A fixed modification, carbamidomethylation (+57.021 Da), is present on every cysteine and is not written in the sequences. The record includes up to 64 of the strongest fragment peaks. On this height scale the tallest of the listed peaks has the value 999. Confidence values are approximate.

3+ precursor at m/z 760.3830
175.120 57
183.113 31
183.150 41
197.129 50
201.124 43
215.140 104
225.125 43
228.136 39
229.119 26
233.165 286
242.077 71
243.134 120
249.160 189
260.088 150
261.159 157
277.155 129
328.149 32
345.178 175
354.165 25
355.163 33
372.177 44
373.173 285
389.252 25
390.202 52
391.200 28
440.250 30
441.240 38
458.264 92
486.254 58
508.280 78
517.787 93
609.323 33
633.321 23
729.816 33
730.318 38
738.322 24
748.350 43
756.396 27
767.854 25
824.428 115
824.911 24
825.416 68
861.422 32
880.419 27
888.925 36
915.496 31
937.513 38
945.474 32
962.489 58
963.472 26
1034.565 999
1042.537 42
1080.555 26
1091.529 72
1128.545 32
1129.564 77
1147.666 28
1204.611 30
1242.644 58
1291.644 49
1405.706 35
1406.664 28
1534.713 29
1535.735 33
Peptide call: FLEIEIENSIETLDEDKNK (99%)
Modified residues: none
Formula: C99H159N23O38
Share of listed intensity explained: 29%
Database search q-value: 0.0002
Observed mass: 2278.127 Da
Stretches of unproven order: F1-L2, E5-I6, E15-D16, K17-K19
Annotation: 233.165: a2 | 261.159: b2 | 354.165: internal EIE-H2O | 355.163: internal EDK-H2O | 372.177: internal EIE | 373.173: internal EDK | 389.252: y3 | 390.202: b3 | 633.321: y5 | 748.350: y6 | 767.854: y13++ | 861.422: y7 | 880.419: y15-NH3++ | 888.925: y15++ | 945.474: y16++ | 962.489: y8 | 1091.529: y9 | 1204.611: y10 | 1291.644: y11 | 1405.706: y12 | 1534.713: y13

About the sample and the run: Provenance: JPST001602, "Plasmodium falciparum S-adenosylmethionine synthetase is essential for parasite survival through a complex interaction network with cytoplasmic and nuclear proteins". Experimental condition: organism: Plasmodium falciparum; strain: NF54; extract: streptavidin pull-down of biotinylated proteins; method: nanoLC-MS/MS Orbitrap Exploris 480 DDA positive mode. Proteins were digested with trypsin. Method used for fragmentation: HCD.